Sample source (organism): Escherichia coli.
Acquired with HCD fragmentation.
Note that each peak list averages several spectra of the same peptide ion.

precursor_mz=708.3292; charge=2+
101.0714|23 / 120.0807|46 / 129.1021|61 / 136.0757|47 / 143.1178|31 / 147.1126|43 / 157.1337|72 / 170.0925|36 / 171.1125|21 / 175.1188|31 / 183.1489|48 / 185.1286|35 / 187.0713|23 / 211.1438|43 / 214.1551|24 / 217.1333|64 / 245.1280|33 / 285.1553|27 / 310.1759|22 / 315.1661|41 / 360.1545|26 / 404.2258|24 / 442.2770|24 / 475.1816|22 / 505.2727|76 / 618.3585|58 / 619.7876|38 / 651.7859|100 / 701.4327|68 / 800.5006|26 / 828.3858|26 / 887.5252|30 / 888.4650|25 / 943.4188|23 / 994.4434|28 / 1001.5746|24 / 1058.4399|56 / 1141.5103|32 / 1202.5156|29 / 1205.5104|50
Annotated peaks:
| m/z | ion |
|---|---|
| 147.1126 | y1 |
| 310.1759 | y2 |
| 828.3858 | y7 |
| 943.4188 | y8 |
| 1058.4399 | y9 |
| 1205.5104 | y10 |
| 651.7859 | y11++ |
| 211.1438 | b2 |
| 129.1021 | y1-H2O |
| 994.4434 | y9-CH4SO |
| 1141.5103 | y10-CH4SO |
| 619.7876 | y11-CH4SO++ |
| 183.1489 | a2 |
| 360.1545 | PFD internal |
| 475.1816 | PFDD internal |
| 101.0714 | immonium Q |
| 120.0807 | immonium F |
| 136.0757 | immonium Y |
Top candidate: LPFDDGVM[+15.9949]SQYK
Reliability: 99%
Modifications: oxidation on M8
Elemental formula: C63H94N14O21S
Calculated mass: 1414.6439 Da
Matched intensity: 47%
Backbone bonds with an ion: 7 of 11
Protein: Uncharacterized protein YfdI (yfdI, P76507)
Location: 313-324